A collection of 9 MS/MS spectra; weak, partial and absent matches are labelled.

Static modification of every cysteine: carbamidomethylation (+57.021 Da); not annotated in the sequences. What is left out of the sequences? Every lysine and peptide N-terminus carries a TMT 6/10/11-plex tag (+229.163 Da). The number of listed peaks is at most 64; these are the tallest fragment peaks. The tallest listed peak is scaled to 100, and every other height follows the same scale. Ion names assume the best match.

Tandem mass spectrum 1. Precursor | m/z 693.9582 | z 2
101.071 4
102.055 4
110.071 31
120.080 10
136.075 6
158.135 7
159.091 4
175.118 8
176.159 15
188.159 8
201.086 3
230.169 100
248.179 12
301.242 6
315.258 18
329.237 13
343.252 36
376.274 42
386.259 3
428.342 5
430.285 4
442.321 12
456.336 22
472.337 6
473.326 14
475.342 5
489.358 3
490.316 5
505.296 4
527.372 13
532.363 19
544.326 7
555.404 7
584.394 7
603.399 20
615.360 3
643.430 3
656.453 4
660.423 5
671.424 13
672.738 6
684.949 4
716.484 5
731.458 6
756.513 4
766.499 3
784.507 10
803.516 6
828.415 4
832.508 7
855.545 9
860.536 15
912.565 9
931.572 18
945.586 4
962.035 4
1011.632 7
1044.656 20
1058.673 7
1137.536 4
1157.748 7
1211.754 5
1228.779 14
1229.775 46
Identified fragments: 376.27 = y1 +K, 490.32 = y2 +N, 603.40 = y3 +L, 660.42 = y4 +G, 731.46 = y5 +A, 832.51 = y6 +T, 945.59 = y7 +L, 1058.67 = y8 +L, 329.24 = b1 +V, 442.32 = b2 +L, 555.40 = b3 +L, 656.45 = b4 +T, 784.51 = b6 +AG, 1011.63 = b8 +LN, 766.50 = b6-H2O, 301.24 = a1, 756.51 = a6, 684.95 = precursor-H2O 2+, 230.17 = tag ion
Leading candidate: VLLTAGLNK
Match confidence: 99%
Alternatives: none found
Elemental formula: C58[13C]8H117N13[15N]2O16
Share of listed intensity explained: 36%

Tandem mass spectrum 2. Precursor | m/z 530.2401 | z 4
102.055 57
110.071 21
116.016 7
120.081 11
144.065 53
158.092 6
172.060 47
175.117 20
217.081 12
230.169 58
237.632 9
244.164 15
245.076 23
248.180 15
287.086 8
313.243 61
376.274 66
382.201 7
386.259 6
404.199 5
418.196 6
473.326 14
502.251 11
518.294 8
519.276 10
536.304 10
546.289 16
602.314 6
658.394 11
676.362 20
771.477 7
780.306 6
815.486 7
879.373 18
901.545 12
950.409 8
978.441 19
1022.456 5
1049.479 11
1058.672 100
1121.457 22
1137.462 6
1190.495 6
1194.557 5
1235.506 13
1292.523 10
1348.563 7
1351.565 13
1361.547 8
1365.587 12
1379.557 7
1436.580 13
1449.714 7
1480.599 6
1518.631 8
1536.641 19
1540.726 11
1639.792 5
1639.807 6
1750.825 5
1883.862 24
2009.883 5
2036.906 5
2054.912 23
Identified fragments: no assignments
Leading candidate: unidentified

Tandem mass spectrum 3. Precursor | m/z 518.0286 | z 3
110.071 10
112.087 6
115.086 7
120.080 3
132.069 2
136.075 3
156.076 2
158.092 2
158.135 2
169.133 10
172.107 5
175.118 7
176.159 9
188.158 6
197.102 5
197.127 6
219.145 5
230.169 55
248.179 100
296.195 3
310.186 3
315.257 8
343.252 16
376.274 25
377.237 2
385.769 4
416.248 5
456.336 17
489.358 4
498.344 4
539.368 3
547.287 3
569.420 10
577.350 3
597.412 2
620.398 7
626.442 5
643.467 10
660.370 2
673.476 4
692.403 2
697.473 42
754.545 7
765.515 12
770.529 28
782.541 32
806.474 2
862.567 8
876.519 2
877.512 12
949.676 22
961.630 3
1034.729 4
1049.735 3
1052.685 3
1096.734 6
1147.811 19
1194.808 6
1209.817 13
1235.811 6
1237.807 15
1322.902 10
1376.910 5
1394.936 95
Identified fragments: 376.27 = y1 +K, 673.48 = y4 +VVV, 770.53 = y5 +P, 385.77 = y5 2+, 1096.73 = y8 +IGR, 1209.82 = y9 +I, 343.25 = b1 +L, 456.34 = b2 +I, 569.42 = b3 +I, 626.44 = b4 +G, 782.54 = b5 +R, 539.37 = b8 2+ +PVV, 765.52 = b5-NH3, 862.57 = b6-NH3, 961.63 = b7-NH3, 315.26 = a1, 754.55 = a5, 296.20 = int(PVV), 112.09 = imm. R-NH3, 230.17 = tag ion
Leading candidate: LIIGRPVVVK
Match confidence: 98%
Alternatives: none found
Elemental formula: C68[13C]8H136N16[15N]2O15
Share of listed intensity explained: 36%

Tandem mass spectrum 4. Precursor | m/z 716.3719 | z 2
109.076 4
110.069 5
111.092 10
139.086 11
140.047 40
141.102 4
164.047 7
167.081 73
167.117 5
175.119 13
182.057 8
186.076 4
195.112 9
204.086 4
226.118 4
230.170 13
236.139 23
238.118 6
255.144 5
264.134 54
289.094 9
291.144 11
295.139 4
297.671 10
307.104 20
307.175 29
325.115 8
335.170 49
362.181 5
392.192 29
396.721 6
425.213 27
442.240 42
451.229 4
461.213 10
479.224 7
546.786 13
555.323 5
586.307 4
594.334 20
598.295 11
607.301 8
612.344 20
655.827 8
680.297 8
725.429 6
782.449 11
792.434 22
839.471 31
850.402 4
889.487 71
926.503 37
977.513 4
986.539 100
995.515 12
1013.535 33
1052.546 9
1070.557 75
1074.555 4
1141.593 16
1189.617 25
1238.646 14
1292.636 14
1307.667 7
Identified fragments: no assignments
Leading candidate: unidentified

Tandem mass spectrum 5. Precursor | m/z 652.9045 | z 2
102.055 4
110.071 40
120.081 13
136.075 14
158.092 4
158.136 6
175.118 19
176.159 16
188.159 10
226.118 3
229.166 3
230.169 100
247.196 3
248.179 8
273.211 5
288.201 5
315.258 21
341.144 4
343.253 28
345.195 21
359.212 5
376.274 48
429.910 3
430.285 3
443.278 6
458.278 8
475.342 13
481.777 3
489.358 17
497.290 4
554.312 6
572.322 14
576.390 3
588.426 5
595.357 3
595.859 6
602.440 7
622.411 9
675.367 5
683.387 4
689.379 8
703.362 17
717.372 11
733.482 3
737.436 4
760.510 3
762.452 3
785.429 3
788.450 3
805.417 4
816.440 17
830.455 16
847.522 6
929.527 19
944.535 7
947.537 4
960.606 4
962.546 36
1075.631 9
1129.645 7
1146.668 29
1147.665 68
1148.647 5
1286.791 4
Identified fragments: 376.27 = y1 +K, 489.36 = y2 +I, 602.44 = y3 +I, 733.48 = y4 +M, 847.52 = y5 +N, 960.61 = y6 +L, 345.20 = b1 +D, 458.28 = b2 +L, 572.32 = b3 +N, 703.36 = b4 +M, 816.44 = b5 +I, 929.53 = b6 +I, 554.31 = b3-H2O, 430.29 = a2, 675.37 = a4, 788.45 = a5, 230.17 = tag ion
Leading candidate: DLNMIIK
Match confidence: 45%
Alternatives: DINMLLK, 45%
The sequence fits with Ile and with Leu.

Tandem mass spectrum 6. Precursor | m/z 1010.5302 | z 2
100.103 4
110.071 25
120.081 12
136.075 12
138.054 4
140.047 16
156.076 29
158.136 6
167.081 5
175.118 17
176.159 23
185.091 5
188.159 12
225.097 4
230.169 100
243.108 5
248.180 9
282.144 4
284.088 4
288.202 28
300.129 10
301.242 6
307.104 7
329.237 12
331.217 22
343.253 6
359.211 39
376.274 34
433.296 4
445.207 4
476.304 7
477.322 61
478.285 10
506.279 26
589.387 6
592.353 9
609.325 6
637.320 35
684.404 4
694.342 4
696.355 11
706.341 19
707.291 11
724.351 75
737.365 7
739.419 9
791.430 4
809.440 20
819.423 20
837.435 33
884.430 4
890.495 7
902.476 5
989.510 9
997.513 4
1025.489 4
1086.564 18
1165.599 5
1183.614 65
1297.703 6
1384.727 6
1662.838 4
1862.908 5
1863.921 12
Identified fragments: 376.27 = y1 +K, 477.32 = y2 +T, 592.35 = y3 +D, 739.42 = y4 +F, 902.48 = y5 +Y, 989.51 = y6 +S, 1086.56 = y7 +P, 1183.61 = y8 +P, 359.21 = b1 +E, 506.28 = b2 +F, 637.32 = b3 +M, 724.35 = b4 +S, 837.44 = b5 +L, 1165.60 = y8-H2O, 706.34 = b4-H2O, 819.42 = b5-H2O, 331.22 = a1, 478.29 = a2, 609.33 = a3, 696.36 = a4, 809.44 = a5, 167.08 = int(PS-H2O), 185.09 = int(PS), 282.14 = int(PPS), 445.21 = int(PPSY), 120.08 = imm. F, 136.08 = imm. Y, 230.17 = tag ion
Leading candidate: EFMSLPPSYFDTK
Match confidence: 99%
Alternatives: none found
Elemental formula: C89[13C]8H144N16[15N]2O26S
Share of listed intensity explained: 67%

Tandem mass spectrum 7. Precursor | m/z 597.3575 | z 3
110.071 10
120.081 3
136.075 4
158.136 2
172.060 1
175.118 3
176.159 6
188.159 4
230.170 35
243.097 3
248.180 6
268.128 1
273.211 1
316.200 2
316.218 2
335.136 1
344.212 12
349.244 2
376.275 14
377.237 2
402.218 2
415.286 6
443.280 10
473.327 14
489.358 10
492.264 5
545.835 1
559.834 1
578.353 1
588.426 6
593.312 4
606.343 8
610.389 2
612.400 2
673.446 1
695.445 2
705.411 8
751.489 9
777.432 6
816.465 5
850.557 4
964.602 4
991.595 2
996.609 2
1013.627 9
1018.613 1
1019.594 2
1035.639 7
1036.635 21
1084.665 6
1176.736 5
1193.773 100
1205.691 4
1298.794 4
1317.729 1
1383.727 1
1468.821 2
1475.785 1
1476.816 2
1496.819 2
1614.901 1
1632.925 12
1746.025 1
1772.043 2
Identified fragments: 376.28 = y1 +K, 473.33 = y2 +P, 1013.63 = y7, 1084.67 = y8 +A, 1298.79 = y10 +TI, 377.24 = b1 +F, 492.26 = b2 +D, 593.31 = b3 +T, 777.43 = b5 +IA, 1317.73 = b10, 612.40 = y3-NH3, 996.61 = y7-NH3, 349.24 = a1, 120.08 = imm. F, 230.17 = tag ion
Leading candidate: FDTIAPSTVRPK
Match confidence: 90%
Alternatives: none found
Elemental formula: C76[13C]8H138N18[15N]2O22
Share of listed intensity explained: 26%

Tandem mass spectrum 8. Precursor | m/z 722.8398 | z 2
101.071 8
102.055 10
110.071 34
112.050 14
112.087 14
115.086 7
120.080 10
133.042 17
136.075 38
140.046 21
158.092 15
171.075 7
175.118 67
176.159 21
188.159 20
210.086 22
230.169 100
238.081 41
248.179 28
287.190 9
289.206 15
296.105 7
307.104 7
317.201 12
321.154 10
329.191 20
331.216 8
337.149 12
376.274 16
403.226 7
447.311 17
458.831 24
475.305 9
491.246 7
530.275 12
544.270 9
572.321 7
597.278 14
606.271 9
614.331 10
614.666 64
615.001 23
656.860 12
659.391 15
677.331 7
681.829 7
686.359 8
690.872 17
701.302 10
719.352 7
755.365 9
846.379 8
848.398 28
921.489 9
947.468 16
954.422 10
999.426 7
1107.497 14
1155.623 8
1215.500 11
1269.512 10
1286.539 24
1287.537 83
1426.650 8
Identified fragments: 175.12 = y1 +R, 597.28 = y4 +VCY, 999.43 = y7 +CLE, 317.20 = b1 +S, 606.27 = b3 +EC, 719.35 = b4 +L, 848.40 = b5 +E, 947.47 = b6 +V, 1107.50 = b7 +C, 158.09 = y1-NH3, 321.15 = y2-NH3, 289.21 = a1, 102.06 = imm. E, 112.09 = imm. R-NH3, 133.04 = imm. C(cam), 136.08 = imm. Y, 230.17 = tag ion
Leading candidate: SECLEVCYR
Match confidence: 95%
Alternatives: none found
Elemental formula: C57[13C]4H98N15[15N]O20S2
Share of listed intensity explained: 34%

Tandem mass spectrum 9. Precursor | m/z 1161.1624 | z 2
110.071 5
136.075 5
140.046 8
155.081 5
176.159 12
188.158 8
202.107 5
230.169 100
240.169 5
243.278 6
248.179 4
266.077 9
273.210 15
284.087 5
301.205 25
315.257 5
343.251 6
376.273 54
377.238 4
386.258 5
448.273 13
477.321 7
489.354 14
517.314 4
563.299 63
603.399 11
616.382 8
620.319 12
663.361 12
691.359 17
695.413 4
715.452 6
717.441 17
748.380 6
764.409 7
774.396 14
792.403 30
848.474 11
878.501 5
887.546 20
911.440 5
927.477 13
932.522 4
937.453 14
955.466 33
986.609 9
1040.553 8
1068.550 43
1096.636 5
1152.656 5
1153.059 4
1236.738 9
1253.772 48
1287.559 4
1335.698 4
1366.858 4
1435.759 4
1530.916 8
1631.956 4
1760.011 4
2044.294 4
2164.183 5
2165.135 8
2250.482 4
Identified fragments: 376.27 = y1 +K, 489.35 = y2 +I, 603.40 = y3 +N, 717.44 = y4 +N, 887.55 = y6 +GL, 986.61 = y7 +V, 1253.77 = y10 +PGI, 1366.86 = y11 +L, 301.21 = b1 +A, 448.27 = b2 +F, 563.30 = b3 +D, 620.32 = b4 +G, 691.36 = b5 +A, 792.40 = b6 +T, 955.47 = b7 +Y, 1068.55 = b8 +L, 1335.70 = b11 +PGI, 1236.74 = y10-NH3, 774.40 = b6-H2O, 937.45 = b7-H2O, 273.21 = a1, 663.36 = a5, 764.41 = a6, 927.48 = a7, 1040.55 = a8, 1152.66 = precursor-NH3 2+, 155.08 = int(PG), 136.08 = imm. Y, 230.17 = tag ion
Leading candidate: AFDGATYLPGIVGLNNIK
Match confidence: 99%
Alternatives: none found
Elemental formula: C102[13C]8H175N23[15N]2O29
Share of listed intensity explained: 75%

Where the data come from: Source species: Nematostella vectensis. The sample was digested using trypsin. Acquisition instrument: Q Exactive.